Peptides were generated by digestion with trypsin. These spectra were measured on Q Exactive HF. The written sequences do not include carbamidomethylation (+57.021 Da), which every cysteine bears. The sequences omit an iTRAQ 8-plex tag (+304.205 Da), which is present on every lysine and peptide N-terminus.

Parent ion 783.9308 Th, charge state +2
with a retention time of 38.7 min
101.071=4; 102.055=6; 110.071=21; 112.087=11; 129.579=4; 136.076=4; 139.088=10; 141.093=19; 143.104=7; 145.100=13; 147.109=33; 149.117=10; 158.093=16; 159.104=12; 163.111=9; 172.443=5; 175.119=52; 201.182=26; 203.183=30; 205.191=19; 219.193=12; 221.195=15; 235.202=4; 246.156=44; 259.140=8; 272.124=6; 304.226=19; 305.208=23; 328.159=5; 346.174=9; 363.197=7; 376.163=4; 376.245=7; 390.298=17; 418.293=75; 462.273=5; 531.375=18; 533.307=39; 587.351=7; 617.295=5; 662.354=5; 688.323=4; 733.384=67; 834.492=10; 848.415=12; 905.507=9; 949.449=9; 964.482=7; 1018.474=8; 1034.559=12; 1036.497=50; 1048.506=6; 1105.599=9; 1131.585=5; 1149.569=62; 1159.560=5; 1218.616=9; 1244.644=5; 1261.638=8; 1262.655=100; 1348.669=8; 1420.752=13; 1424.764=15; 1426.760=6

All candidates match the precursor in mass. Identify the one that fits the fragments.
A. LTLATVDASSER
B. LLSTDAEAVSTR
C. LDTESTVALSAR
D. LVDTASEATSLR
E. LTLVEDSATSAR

Candidate B. b and y ions that find a matching peak: 3 for A, 16 for B, 5 for C, 3 for D and 4 for E.

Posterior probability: 99%
Peaks accounted for:
102.055	imm. E
112.087	imm. R-NH3
158.093	y1-NH3
175.119	y1
259.140	y2-NH3
272.124	int(AEA)
346.174	y3-NH3
363.197	y3
390.298	a1
418.293	b1
462.273	y4
531.375	b2
533.307	y5
662.354	y6
733.384	y7
834.492	b5
848.415	y8
905.507	b6
949.449	y9
1018.474	y10-H2O
1034.559	b7
1036.497	y10
1105.599	b8
1131.585	y11-H2O
1149.569	y11